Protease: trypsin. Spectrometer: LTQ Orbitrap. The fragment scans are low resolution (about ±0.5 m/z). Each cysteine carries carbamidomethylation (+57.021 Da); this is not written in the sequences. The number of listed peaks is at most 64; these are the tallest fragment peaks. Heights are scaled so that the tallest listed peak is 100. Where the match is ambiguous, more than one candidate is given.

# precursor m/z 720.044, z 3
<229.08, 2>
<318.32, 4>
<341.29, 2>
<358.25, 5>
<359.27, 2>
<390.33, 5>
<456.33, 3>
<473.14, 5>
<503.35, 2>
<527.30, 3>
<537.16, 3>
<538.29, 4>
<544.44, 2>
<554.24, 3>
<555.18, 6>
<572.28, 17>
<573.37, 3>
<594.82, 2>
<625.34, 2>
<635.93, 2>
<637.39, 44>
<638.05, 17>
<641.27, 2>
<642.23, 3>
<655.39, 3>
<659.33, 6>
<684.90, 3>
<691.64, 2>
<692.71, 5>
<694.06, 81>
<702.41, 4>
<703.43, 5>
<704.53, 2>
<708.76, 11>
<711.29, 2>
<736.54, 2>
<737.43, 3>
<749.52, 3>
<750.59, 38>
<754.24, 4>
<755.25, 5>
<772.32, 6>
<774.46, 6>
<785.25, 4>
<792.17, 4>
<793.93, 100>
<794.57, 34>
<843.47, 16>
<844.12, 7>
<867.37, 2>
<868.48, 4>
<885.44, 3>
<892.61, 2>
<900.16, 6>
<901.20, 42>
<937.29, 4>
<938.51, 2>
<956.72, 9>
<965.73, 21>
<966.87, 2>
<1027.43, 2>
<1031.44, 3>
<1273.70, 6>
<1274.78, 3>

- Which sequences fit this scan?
  NNEDVSIIPPLFTVSVDHR(+6) (very high)

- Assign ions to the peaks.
  229.08 = b2, 318.32 = y2, 358.25 = b3, 473.14 = b4, 554.24 = b5-H2O, 555.18 = b5-NH3, 572.28 = b5, 573.37 = b5 isotope, 637.39 = y11 2+, 642.23 = b6-NH3, 659.33 = b6, 684.90 = y12-H2O 2+, 694.06 = y12 2+, 750.59 = y13 2+, 755.25 = b7-NH3, 772.32 = b7, 793.93 = y14 2+, 843.47 = y15 2+, 867.37 = b8-H2O, 868.48 = b8-NH3, 885.44 = b8, 901.20 = y16 2+, 956.72 = y17-H2O 2+, 965.73 = y17 2+, 1273.70 = y11, 1274.78 = y11 isotope

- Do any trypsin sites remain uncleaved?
  No, none.